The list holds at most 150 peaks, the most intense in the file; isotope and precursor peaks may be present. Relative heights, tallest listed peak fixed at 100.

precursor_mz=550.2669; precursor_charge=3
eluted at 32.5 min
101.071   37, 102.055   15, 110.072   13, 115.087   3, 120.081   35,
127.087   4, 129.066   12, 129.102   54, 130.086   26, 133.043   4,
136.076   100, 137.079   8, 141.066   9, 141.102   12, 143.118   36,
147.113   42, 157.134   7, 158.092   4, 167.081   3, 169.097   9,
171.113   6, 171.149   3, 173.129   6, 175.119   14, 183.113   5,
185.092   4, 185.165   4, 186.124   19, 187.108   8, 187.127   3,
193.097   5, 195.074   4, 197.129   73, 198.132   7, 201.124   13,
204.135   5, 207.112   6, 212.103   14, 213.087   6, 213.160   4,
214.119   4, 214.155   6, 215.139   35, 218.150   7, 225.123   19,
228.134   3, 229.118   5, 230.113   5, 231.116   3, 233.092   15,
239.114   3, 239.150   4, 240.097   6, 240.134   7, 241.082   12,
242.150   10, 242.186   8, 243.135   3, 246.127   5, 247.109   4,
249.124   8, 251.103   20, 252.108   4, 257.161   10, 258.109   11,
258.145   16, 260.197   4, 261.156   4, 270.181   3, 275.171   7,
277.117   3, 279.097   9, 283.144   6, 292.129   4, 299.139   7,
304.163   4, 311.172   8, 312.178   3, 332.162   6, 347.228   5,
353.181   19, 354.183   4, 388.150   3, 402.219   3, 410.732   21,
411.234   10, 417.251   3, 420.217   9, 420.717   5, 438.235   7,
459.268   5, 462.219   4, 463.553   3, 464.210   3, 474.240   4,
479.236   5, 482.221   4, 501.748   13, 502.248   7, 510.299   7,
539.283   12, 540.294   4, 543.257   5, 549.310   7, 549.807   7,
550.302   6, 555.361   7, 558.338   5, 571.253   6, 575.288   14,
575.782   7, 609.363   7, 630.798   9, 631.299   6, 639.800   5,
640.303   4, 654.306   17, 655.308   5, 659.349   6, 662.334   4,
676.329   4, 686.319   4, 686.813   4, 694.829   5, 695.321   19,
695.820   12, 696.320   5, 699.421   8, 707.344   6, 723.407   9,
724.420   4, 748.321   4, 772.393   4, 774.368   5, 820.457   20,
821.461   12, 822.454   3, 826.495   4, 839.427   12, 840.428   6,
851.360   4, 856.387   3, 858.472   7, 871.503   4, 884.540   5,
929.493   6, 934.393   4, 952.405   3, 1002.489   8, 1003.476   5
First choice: ELQEFYK[+57.0215]DTYQK (prob. 90%)
Elemental formula: C75H109N17O25 | Mass error: +0.5 ppm | Share of listed intensity explained: 43% | Bonds covered: 10 of 11 | Protein: CD9 antigen (Cd9, P40240) | Residues: 118-129 | Observed mass: 1647.779 Da | Residues the ladder does not order: E1-L2
What each peak is:
  147.11 y1
  275.17 y2
  438.24 y3
  539.28 y4
  654.31 y5
  839.43 y6
  420.22 y6^2
  1002.49 y7
  501.75 y7^2
  575.29 y8^2
  639.80 y9^2
  243.14 b2
  129.10 y1-H2O
  130.09 y1-NH3
  257.16 y2-H2O
  258.15 y2-NH3
  630.80 y9-H2O^2
  694.83 y10-H2O^2
  695.32 y10-NH3^2
  225.12 b2-H2O
  353.18 b3-H2O
  482.22 b4-H2O
  102.06 a1
  215.14 a2
  101.07 immonium Q
  120.08 immonium F
  136.08 immonium Y
  137.08 immonium Y M+1
  354.18 b3-H2O M+1
  420.72 y6^2 M+1
  502.25 y7^2 M+1
  631.30 y9-H2O^2 M+1
  640.30 y9^2 M+1
  655.31 y5 M+1
  695.82 y10-NH3^2 M+1
  696.32 y10-NH3^2 M+2
  840.43 y6 M+1

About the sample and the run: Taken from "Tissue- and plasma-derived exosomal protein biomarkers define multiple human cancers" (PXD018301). The study covers Homo sapiens and Mus musculus. The study profiles the proteome of exosomes and exomeres from cancer cell lines, tissue explants, plasma and other bodily fluids to find pan-exosome markers and cancer-specific exosomal protein biomarkers. Experimental condition: strain: 4T1 (breast cancer cell line); material: exosomes from cell culture supernatant; extract: sequential ultracentrifugation, tryptic digest. The enzyme used for digestion was trypsin. Fragmentation technique: HCD.